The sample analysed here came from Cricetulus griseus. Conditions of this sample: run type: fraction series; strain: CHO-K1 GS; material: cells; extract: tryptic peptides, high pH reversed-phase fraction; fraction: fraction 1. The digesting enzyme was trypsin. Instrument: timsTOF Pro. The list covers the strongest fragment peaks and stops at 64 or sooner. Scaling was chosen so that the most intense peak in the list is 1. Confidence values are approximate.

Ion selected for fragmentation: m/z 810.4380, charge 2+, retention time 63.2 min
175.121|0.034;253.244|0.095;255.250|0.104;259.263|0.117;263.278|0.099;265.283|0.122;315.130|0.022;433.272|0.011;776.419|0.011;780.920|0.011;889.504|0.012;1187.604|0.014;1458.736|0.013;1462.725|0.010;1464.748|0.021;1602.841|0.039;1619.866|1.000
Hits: {"(tmtpro)-QSQQIAQDELR": "90%"}
Modifications: a TMTpro tag on the N-terminus
Calculated mass: 1618.8599 Da
Precursor error: +0.9 ppm
Explained intensity: 62%
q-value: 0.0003
Neutral mass: 1618.861 Da
Fragment assignments:
175.121|0.034 y1;253.244|0.095 ?;255.250|0.104 ?;259.263|0.117 ?;263.278|0.099 ?;265.283|0.122 ?;315.130|0.022 ?;433.272|0.011 b1;776.419|0.011 b4;780.920|0.011 ?;889.504|0.012 b5;1187.604|0.014 y10;1458.736|0.013 ?;1462.725|0.010 ?;1464.748|0.021 ?;1602.841|0.039 ?;1619.866|1.000 parent